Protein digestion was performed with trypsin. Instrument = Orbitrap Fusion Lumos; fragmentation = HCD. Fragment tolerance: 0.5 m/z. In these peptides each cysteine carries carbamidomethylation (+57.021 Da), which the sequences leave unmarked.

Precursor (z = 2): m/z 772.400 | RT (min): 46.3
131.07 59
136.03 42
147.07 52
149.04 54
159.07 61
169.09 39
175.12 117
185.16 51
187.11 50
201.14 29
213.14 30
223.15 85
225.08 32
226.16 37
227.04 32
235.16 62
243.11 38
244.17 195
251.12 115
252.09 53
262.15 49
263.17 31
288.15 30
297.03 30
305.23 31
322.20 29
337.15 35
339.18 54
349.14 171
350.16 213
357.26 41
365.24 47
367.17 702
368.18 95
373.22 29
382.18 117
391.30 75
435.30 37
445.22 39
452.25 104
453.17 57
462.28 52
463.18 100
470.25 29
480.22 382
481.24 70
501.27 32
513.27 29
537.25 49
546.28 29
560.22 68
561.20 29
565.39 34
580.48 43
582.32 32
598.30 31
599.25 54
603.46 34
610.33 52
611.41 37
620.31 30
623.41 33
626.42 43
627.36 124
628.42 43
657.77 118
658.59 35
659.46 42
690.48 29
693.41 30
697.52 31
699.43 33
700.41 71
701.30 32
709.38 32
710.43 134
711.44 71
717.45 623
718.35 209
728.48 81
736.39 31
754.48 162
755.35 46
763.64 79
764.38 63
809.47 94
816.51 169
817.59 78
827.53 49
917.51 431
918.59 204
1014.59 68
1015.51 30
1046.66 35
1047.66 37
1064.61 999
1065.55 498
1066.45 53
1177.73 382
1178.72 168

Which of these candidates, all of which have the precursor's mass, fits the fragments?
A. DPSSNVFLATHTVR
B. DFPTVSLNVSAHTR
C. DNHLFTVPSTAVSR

Option C, DNHLFTVPSTAVSR. The number of matched b and y ions is 3 for A, 3 for B and 15 for C.

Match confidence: 0.99
Annotated peaks: 175.12 [y1] | 213.14 [b2-NH3] | 244.17 [y2-H2O] | 262.15 [y2] | 339.18 [a3] | 349.14 [b3-H2O] | 350.16 [b3-NH3] | 367.17 [b3] | 368.18 [b3 13C] | 452.25 [a4] | 462.28 [b4-H2O] | 463.18 [b4-NH3] | 480.22 [b4] | 481.24 [b4 13C] | 599.25 [a5] | 610.33 [b5-NH3] | 620.31 [y6] | 627.36 [b5] | 628.42 [b5 13C] | 657.77 [y12++] | 699.43 [y7-H2O] | 710.43 [b6-H2O] | 717.45 [y7] | 718.35 [y7 13C] | 728.48 [b6] | 809.47 [b7-H2O] | 816.51 [y8] | 817.59 [y8 13C] | 827.53 [b7] | 917.51 [y9] | 918.59 [y9 13C] | 1046.66 [y10-H2O] | 1064.61 [y10] | 1065.55 [y10 13C] | 1177.73 [y11] | 1178.72 [y11 13C]